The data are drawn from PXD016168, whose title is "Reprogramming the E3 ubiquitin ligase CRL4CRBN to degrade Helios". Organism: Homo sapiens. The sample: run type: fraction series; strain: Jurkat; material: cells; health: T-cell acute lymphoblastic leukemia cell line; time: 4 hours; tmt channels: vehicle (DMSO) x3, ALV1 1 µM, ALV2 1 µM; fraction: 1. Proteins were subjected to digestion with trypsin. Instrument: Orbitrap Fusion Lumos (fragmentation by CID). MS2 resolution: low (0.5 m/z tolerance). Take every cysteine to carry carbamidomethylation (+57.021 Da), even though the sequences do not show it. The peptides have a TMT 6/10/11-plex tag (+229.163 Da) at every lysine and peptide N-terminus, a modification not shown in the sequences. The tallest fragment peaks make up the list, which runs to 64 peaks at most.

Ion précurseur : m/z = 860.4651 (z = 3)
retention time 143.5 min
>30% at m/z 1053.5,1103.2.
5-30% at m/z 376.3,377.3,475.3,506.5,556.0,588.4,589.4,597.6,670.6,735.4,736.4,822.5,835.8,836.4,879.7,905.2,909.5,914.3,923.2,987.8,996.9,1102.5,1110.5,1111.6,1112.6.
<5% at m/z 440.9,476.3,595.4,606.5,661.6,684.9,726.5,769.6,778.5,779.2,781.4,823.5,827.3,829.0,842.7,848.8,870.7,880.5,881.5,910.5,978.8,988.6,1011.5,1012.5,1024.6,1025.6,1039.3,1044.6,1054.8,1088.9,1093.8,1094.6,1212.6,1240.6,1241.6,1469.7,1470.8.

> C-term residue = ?
Lysine, K.

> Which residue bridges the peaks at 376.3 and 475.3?
Observed 99.0, residue mass 99.1, matched to valine (V).

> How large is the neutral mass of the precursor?
2578.373 Da, from (m/z − 1.00728) × 3.

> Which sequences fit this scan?
1. LHDSVVMVTQESDSSFLVK	0.99

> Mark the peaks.
m/z 376.3: y1
m/z 377.3: y1 M+1
m/z 440.9: b6(2+)
m/z 475.3: y2
m/z 476.3: y2 M+1
m/z 588.4: y3
m/z 589.4: y3 M+1
m/z 606.5: b9(2+)
m/z 778.5: b12(2+)
m/z 781.4: b5
m/z 822.5: y5
m/z 823.5: y5 M+1
m/z 835.8: b13(2+)
m/z 879.7: b14(2+)
m/z 880.5: b6
m/z 881.5: b6 M+1
m/z 909.5: y6
m/z 910.5: y6 M+1
m/z 914.3: b15-18(2+) or b15-17(2+)
m/z 923.2: b15(2+)
m/z 987.8: b16-18(2+) or b16-17(2+)
m/z 996.9: b16(2+)
m/z 1011.5: b7
m/z 1024.6: y7
m/z 1025.6: y7 M+1
m/z 1053.5: b17(2+)
m/z 1102.5: b18(2+)
m/z 1110.5: b8
m/z 1111.6: y8
m/z 1112.6: y8 M+1
m/z 1240.6: y9
m/z 1469.7: y11